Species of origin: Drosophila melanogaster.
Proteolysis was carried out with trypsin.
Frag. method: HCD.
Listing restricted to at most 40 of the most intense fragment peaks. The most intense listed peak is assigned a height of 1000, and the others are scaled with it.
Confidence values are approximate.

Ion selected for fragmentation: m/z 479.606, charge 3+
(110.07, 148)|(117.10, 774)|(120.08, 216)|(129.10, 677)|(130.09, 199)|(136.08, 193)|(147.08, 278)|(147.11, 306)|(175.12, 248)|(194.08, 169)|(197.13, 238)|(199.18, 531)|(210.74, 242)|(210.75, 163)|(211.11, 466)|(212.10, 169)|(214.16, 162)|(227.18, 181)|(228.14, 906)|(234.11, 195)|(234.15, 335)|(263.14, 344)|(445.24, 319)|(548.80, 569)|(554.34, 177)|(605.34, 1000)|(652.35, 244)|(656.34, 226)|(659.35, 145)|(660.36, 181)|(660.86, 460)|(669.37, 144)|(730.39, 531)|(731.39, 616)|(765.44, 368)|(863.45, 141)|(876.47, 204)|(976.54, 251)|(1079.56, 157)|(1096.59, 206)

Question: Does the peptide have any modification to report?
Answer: No, nothing to report.

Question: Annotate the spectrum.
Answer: 129.10 -> y1-H2O, 130.09 -> y1-NH3, 147.11 -> y1, 211.11 -> b2-NH3, 212.10 -> internal PN, 228.14 -> b2, 234.15 -> y2, 445.24 -> y4, 548.80 -> y10^2, 605.34 -> y11^2, 656.34 -> y6, 660.86 -> y12-NH3^2, 669.37 -> y12^2, 1079.56 -> y10-NH3, 1096.59 -> y10

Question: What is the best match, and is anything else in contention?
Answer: VQIGNLRPNPNSK - firm, 99%

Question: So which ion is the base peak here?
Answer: m/z 605.34 is due to y11^2, that is, the last 11 residues (IGNLRPNPNSK), charge 2+.

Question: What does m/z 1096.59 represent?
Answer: The ion observed at m/z 1096.59 is y10. It represents the last 10 residues (GNLRPNPNSK), charge 1+.

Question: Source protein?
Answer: Large ribosomal subunit protein uL15m (mRpL15, Q8T9L3), residues 21 to 33.

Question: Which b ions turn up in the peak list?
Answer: b2.